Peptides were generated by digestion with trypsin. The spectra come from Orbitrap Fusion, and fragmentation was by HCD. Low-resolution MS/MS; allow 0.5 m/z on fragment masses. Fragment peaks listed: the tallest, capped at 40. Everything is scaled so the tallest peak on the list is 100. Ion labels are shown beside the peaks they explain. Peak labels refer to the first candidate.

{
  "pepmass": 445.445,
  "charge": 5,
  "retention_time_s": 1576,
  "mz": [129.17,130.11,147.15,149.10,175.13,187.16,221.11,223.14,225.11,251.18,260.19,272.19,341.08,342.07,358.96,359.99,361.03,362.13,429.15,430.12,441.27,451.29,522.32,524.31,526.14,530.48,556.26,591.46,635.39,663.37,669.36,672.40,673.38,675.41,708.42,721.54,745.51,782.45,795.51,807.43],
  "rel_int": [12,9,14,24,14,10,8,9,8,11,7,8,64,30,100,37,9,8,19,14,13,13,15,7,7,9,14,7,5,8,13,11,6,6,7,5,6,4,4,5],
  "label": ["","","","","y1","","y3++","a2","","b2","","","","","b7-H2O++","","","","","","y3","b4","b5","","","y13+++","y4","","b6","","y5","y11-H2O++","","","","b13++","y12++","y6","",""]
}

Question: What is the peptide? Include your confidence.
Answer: HLEAALVKRPNPDILDHER, 99%

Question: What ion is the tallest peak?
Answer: m/z 358.96 is due to b7-H2O++, that is, the first 7 residues (HLEAALV), charge 2+ after loss of water.

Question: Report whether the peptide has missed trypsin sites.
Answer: No cut occurred after K8, so the count is 1.

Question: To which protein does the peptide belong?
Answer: Serine/arginine repetitive matrix protein 2 (Srrm2, Q8BTI8), residues 44 to 62.

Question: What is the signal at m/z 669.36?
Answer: The identity of the m/z 669.36 peak is y5: the last 5 residues (LDHER), charge 1+.